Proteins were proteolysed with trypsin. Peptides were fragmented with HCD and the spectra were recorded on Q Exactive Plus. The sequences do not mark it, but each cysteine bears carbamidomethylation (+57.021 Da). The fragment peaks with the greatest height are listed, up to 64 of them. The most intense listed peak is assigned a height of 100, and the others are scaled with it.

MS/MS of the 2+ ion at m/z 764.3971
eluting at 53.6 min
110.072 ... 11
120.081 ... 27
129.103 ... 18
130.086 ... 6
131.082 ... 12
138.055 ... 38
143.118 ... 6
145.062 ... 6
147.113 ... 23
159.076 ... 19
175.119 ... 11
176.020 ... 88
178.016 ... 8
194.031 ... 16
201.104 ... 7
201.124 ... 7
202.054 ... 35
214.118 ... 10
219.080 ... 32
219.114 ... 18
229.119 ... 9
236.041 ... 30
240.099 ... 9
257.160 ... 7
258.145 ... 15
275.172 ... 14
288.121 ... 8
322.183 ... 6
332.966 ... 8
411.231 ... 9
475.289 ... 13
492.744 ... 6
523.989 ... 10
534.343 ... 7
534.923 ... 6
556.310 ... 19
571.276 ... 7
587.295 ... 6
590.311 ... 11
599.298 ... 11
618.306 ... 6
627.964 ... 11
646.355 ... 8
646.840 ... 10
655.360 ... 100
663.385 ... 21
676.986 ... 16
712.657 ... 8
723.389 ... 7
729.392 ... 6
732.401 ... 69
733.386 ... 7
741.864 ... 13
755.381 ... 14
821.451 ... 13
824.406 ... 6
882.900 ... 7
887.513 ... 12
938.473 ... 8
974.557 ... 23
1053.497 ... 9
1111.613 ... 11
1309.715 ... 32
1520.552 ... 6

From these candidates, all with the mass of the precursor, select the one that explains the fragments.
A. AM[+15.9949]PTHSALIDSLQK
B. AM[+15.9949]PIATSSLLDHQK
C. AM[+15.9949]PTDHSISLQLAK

Pick A, AM[+15.9949]PTHSALIDSLQK.

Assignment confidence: almost certain
Ion assignments: imm. H at 110.072, y_1-H2O at 129.103, y_1-NH3 at 130.086, y_1 at 147.113, b_2 at 219.080, y_2-H2O at 257.160, y_2-NH3 at 258.145, y_2 at 275.172, y_4 at 475.289, y_10²⁺ at 556.310, y_5 at 590.311, b_12-H2O²⁺ at 618.306, y_12-H2O²⁺ at 646.355, y_12-NH3²⁺ at 646.840, y_12²⁺ at 655.360, prec-CH4SO²⁺ at 732.401, y_8 at 887.513, b_9 at 938.473, y_9 at 974.557, b_10 at 1053.497, y_10 at 1111.613, y_12 at 1309.715